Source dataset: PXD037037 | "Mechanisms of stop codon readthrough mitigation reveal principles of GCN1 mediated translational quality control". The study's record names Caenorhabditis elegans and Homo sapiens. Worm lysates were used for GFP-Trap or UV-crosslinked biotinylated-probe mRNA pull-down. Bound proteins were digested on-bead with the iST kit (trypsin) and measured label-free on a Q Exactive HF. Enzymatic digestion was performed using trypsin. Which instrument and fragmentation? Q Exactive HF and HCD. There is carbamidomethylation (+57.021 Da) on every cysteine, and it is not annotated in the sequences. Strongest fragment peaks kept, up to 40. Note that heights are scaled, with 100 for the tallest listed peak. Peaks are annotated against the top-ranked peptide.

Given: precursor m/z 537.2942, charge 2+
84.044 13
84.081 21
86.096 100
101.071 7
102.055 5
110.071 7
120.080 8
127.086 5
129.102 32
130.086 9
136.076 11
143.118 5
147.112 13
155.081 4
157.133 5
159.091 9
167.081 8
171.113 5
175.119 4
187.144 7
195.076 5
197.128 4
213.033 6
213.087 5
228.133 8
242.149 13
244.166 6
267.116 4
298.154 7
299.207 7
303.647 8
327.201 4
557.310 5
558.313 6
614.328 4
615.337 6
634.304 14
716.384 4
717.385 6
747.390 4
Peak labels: y1+ +K at 147.112 | y6+ at 634.304 | y7+ +L at 747.390 | b2+ +LG at 171.113 | b3+ +G at 228.133 | b4+ +V at 327.201 | y1-H2O+ at 129.102 | y1-NH3+ at 130.086 | a2+ at 143.118 | a4+ at 299.207 | internal PD at 213.087 | immonium K-NH3 at 84.081 | immonium L/I at 86.096
Proposed peptide: LGGVLPDSTSK (very strong, 99%)
Precursor mass error: -2.4 ppm | Bonds covered: 5 of 10 | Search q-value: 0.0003 | Organism: Homo sapiens